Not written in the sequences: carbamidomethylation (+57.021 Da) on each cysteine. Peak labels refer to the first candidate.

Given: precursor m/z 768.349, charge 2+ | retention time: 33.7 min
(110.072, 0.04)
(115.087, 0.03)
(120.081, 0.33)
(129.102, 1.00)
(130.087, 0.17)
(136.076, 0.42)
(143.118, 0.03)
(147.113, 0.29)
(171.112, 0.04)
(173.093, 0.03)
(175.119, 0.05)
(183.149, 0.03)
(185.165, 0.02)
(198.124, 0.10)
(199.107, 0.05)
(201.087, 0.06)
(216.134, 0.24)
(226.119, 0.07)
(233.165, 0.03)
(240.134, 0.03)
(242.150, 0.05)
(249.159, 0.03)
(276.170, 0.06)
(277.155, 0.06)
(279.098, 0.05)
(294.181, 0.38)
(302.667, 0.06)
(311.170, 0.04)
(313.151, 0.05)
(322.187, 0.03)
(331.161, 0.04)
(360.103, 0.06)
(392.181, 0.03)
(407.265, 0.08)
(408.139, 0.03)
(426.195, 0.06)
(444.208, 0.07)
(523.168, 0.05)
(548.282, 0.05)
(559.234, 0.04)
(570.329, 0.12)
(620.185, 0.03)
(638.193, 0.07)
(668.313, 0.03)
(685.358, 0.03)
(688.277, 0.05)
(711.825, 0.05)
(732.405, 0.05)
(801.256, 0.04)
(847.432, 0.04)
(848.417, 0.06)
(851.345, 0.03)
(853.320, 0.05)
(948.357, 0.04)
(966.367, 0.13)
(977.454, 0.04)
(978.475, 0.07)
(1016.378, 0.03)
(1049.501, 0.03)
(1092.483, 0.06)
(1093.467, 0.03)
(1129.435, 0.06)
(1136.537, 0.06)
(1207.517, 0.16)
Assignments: 147.11 -> y1 +K, 294.18 -> y2 +F, 407.27 -> y3 +L, 570.33 -> y4 +Y, 685.36 -> y5 +D, 848.42 -> y6 +Y, 977.45 -> y7 +E, 1092.48 -> y8 +D, 1207.52 -> y9 +D, 668.31 -> y10^2+ +K, 711.83 -> y11^2+ +S, 201.09 -> b2 +[+42.0106]-AS, 444.21 -> b4 +KD, 559.23 -> b5 +D, 688.28 -> b6 +E, 851.35 -> b7 +Y, 966.37 -> b8 +D, 1129.44 -> b9 +Y, 129.10 -> y1-18, 130.09 -> y1-17, 276.17 -> y2-18, 277.16 -> y2-17, 311.17 -> b3-18, 426.20 -> b4-18, 948.36 -> b8-18, 173.09 -> a2, 198.12 -> internal-SK-18, 216.13 -> internal-SK, 279.10 -> internal-YD, 313.15 -> internal-SKD-18, 331.16 -> internal-SKD, 360.10 -> internal-DDE, 392.18 -> internal-DYL, 408.14 -> internal-DEY, 523.17 -> internal-DDEY, 120.08 -> imm F, 136.08 -> imm Y
Top candidate: [+42.0106]-ASKDDEYDYLFK
ID confidence: 99%
Molecular formula: C70H98N14O25
Bonds covered: 11 of 11
Species: Echinococcus multilocularis
Observed mass: 1534.683 Da
Stretches of unproven order: none

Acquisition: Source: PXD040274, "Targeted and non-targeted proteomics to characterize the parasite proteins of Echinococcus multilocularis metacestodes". Source organism: Echinococcus multilocularis. The sample: material: metacestode vesicle tissue; method: nanoLC C18, Q Exactive, data-dependent label-free. Digest: trypsin. Which fragmentation method? HCD.